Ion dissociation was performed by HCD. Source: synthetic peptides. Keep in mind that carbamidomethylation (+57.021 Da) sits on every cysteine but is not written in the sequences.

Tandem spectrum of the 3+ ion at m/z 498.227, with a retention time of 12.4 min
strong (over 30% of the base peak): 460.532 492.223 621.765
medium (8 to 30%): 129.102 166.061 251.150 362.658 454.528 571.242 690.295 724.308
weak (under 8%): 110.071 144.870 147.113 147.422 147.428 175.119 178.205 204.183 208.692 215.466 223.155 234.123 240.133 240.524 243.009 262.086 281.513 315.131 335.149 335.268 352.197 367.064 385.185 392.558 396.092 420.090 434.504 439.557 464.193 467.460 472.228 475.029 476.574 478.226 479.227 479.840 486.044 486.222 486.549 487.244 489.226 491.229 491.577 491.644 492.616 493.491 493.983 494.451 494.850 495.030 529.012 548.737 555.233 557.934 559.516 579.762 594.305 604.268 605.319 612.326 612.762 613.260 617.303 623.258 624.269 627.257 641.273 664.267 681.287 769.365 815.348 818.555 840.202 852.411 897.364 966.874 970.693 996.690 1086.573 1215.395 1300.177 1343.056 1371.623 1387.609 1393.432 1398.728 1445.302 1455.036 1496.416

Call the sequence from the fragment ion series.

Precursor neutral mass is 1491.659 Da (m/z 498.227, charge state 3+).

y ladder, read from the C-terminal end, beginning with water plus a proton (19.018):
y1 175.119: +156.101 = R
y2 335.149: +160.030 = C(+57.02)
y3 464.193: +129.044 = E
y4 627.257: +163.064 = Y
y5 724.308: +97.051 = P
y6 852.411: +128.103 = K
Between the last y ion and the whole peptide (MH+): 640.26 = residues not identified by this step

For the b series, read from the N-terminus and start from a proton (1.007):
b2 251.150: +250.143 = perhaps H + L/I (order unknown)
b3 352.197: +101.047 = T
b5 641.273: +289.076 = perhaps C(+57.02) + E (order unknown)
b6 769.365: +128.092 = K

Together the steps give {250.143}T{289.076}KPYECR, with each open stretch written as its mass.

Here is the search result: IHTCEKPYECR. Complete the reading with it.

250.143 = IH (calculated 250.143)
289.076 = C(+57.02)E (calculated 289.073)
Peptide mass: 1491.660 Da (calculated).

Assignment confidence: near certain
Identified fragments: 492.223 prec-18^3+, 621.765 y9^2+, 460.532 y10^3+, 251.150 b2, 724.308 y5, 362.658 y5^2+, 690.295 y10^2+, 571.242 y8^2+, 641.273 b5, 175.119 y1, 769.365 b6, 352.197 b3, 613.260 y9-18^2+ iso1, 223.155 a2, 110.071 imm(H), 612.762 y9-18^2+, 335.149 y2, 681.287 y10-18^2+, 385.185 b6^2+, 627.257 y4, 852.411 y6, 623.258 b5-18, 579.762 b9^2+, 464.193 y3, 491.229 y7^2+, 262.086 int(TC)